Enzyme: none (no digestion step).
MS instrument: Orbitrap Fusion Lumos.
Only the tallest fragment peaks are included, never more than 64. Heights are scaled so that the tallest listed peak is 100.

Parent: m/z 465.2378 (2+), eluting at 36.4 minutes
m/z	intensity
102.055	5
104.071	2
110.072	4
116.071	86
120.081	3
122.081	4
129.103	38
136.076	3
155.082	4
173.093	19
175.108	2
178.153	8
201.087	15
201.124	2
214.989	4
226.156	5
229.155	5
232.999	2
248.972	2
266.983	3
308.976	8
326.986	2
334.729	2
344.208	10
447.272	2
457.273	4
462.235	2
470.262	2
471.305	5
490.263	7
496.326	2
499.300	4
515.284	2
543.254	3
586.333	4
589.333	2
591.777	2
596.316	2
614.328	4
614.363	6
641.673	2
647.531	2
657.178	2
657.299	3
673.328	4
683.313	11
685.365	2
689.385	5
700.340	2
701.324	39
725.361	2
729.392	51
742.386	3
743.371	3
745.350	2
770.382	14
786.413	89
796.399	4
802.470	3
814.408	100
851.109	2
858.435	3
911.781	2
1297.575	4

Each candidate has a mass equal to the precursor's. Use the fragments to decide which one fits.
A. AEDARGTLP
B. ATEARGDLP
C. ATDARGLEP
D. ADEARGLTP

Candidate A, AEDARGTLP. Ion types: b and y; matched: 9 for A, 6 for B, 5 for C and 5 for D.

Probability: 98%
Peak annotations:
- 102.055: E immonium
- 116.071: y1
- 173.093: a2
- 201.087: b2
- 229.155: y2
- 543.254: b5
- 614.363: y6
- 673.328: a7
- 683.313: b7-H2O
- 701.324: b7
- 729.392: y7
- 786.413: a8
- 796.399: b8-H2O
- 814.408: b8
- 858.435: y8